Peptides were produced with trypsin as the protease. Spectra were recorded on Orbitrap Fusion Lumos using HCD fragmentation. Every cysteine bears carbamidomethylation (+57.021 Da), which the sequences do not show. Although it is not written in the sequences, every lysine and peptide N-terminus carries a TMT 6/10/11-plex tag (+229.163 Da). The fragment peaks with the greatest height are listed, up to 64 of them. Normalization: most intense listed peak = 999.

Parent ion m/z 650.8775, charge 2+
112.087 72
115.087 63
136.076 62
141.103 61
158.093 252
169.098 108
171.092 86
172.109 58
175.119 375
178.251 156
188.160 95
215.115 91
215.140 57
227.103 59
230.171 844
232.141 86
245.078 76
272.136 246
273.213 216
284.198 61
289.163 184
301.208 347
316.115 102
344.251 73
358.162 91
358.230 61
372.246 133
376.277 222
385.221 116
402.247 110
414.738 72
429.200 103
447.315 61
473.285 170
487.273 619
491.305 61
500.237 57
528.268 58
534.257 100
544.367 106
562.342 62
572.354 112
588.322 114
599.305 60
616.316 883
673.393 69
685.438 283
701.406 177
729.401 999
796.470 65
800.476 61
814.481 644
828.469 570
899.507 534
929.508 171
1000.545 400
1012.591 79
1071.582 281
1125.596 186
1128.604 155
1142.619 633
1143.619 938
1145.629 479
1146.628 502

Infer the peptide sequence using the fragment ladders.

The 2+ precursor at m/z 650.8775 corresponds to a neutral mass of 1299.740 Da.

Take water plus a proton (19.018) as the start and read the y series from the C-terminus:
y1 175.119: +156.101 = R
y2 232.141: +57.022 = G
y3 289.163: +57.022 = G
y4 402.247: +113.084 = L/I
y5 473.285: +71.038 = A
y6 572.354: +99.069 = V
y7 685.438: +113.084 = L/I
y8 814.481: +129.043 = E
y9 929.508: +115.027 = D
y10 1000.545: +71.037 = A
Mass difference, last y ion to MH+: 300.20 = A with the terminal +229.16

b series, read from the N-terminus, starting from a proton (1.007):
b1 301.208: +300.201 = A with the terminal +229.16
b2 372.246: +71.038 = A
b3 487.273: +115.027 = D
b4 616.316: +129.043 = E
b5 729.401: +113.085 = L/I
b6 828.469: +99.068 = V
b7 899.507: +71.038 = A
b8 1012.591: +113.084 = L/I
Step from the last b ion to MH+ less water: 270.15 = a gap that fits N + R (order open)

Result: AADELVAIGGR, 1299.735 Da (calculated). The steps do not tell L from I, so the letters chosen there are not shown by the ladders.

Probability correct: 0.99
Ion assignments:
112.087	immonium R-NH3
158.093	y1-NH3
175.119	y1
215.115	y2-NH3
230.171	cleaved tag
232.141	y2
245.078	int DE
272.136	y3-NH3
273.213	a1
284.198	int LVA
289.163	y3
301.208	b1
316.115	int ADE
344.251	a2
358.162	int DEL
372.246	b2
385.221	y4-NH3
402.247	y4
429.200	int ADEL
473.285	y5
487.273	b3
572.354	y6
588.322	a4
616.316	b4
685.438	y7
701.406	a5
729.401	b5
796.470	y8-H2O
800.476	a6
814.481	y8
828.469	b6
899.507	b7
929.508	y9
1000.545	y10
1012.591	b8